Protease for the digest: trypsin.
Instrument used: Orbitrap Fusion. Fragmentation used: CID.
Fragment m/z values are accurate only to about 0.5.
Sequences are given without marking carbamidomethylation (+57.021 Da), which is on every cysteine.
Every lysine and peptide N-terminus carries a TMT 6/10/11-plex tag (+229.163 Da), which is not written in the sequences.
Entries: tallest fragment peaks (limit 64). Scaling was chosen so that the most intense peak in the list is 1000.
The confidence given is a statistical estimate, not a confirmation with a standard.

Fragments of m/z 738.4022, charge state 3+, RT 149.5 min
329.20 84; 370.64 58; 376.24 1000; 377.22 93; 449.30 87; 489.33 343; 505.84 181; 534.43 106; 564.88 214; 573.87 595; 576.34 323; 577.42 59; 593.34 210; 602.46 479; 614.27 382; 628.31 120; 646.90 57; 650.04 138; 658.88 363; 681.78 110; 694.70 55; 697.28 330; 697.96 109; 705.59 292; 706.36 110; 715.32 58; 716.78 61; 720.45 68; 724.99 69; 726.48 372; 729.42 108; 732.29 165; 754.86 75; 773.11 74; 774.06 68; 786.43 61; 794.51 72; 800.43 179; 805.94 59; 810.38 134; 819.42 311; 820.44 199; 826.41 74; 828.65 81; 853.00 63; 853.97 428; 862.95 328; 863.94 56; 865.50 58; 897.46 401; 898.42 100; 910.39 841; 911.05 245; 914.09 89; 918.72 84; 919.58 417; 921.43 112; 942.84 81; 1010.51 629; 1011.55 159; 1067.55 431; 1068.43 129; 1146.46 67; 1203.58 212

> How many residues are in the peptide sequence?
16 residues in total.

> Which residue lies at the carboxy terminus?
K (lysine).

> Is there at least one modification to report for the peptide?
No, none.

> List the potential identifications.
VGPMPWLGPQTDESIK (strong, 90%)

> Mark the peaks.
376.24: y1 | 489.33: y2 | 576.34: y3 | 820.44: y5 | 921.43: y6 | 573.87: y8++ | 1203.58: y9 | 602.46: y9++ | 658.88: y10++ | 800.43: y12++ | 942.84: y15++ | 329.20: b1 | 614.27: b4 | 897.46: b6 | 449.30: b6++ | 1010.51: b7 | 505.84: b7++ | 1067.55: b8 | 534.43: b8++ | 646.90: b10++ | 697.28: b11++ | 754.86: b12++ | 819.42: b13++ | 862.95: b14++ | 919.58: b15++ | 564.88: y8-H2O++ | 593.34: y9-H2O++ | 650.04: y10-H2O++ | 810.38: b13-H2O++ | 853.97: b14-H2O++ | 910.39: b15-H2O++ | 377.22: y1 isotope | 577.42: y3 isotope | 898.42: b6 isotope | 1011.55: b7 isotope | 1068.43: b8 isotope

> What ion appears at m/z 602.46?
The peak at m/z 602.46 belongs to y9++, i.e. the last 9 residues (GPQTDESIK), charge 2+.

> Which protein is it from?
Ferrochelatase, mitochondrial (FECH, P22830), residues 305 to 320.

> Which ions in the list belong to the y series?
y1, y2, y3, y5, y6, y8, y9, y10, y12 and y15.